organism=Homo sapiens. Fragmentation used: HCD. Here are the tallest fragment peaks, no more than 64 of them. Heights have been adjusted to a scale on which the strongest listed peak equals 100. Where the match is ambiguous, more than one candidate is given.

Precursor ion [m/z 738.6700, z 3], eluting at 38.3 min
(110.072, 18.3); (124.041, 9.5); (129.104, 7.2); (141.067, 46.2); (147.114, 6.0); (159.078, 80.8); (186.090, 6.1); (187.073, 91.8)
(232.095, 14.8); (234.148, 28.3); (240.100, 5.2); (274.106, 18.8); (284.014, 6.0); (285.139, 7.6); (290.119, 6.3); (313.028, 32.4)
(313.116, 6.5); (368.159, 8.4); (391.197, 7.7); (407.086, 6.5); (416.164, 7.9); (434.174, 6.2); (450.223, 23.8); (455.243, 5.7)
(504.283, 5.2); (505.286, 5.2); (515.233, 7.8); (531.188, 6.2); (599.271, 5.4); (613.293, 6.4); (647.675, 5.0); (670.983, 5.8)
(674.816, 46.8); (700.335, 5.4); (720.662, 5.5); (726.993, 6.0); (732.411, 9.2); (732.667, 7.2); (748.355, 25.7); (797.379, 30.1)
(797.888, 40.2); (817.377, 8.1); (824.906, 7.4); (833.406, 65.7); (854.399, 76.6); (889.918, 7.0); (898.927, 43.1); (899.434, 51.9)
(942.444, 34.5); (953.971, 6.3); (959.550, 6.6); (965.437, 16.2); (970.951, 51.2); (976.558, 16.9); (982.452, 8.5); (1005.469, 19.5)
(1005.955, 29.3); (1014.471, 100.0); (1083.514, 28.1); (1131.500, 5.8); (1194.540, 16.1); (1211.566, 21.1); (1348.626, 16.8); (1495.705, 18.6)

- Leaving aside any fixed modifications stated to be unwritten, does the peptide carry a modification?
  Modifications to report: none.

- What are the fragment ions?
  147.11 (y_1 +K), 234.15 (y_2 +S), 450.22 (y_4 +SE), 613.29 (y_5 +Y), 797.38 (y_7 +PS), 854.40 (y_8 +G), 982.45 (y_9 +Q), 1083.51 (y_10 +T), 1211.57 (y_11 +Q), 1348.63 (y_12 +H), 674.82 (y_12 2+), 1495.71 (y_13 +F), 748.36 (y_13 2+), 797.89 (y_14 2+ +V), 833.41 (y_15 2+ +A), 898.93 (y_16 2+ +M), 942.44 (y_17 2+ +S), 970.95 (y_18 2+ +G), 1014.47 (y_19 2+ +S), 187.07 (b_2 +GE), 274.11 (b_3 +S), 1131.50 (b_11), 129.10 (y_1-H2O), 965.44 (y_9-NH3), 1194.54 (y_11-NH3), 889.92 (y_16-H2O 2+), 1005.47 (y_19-H2O 2+), 1005.96 (y_19-NH3 2+), 313.12 (b_4-H2O), 531.19 (b_6-H2O), 159.08 (a_2), 732.67 (precursor-H2O 3+), 186.09 (QG internal), 232.10 (SGS internal), 285.14 (FH internal), 290.12 (SMA internal), 455.24 (AVFH internal), 110.07 (immonium H), 899.43 (y_16 2+ isotope)

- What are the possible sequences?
  #1 GESGSMAVFHQTQGPSYSESK [very strong, 99%]

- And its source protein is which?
  Poliovirus receptor (PVR, P15151), residues 70 to 90.

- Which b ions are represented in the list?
  b2, b3 and b11.

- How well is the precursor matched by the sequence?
  The deviation from the calculated m/z of 738.6638 is +8.4 ppm.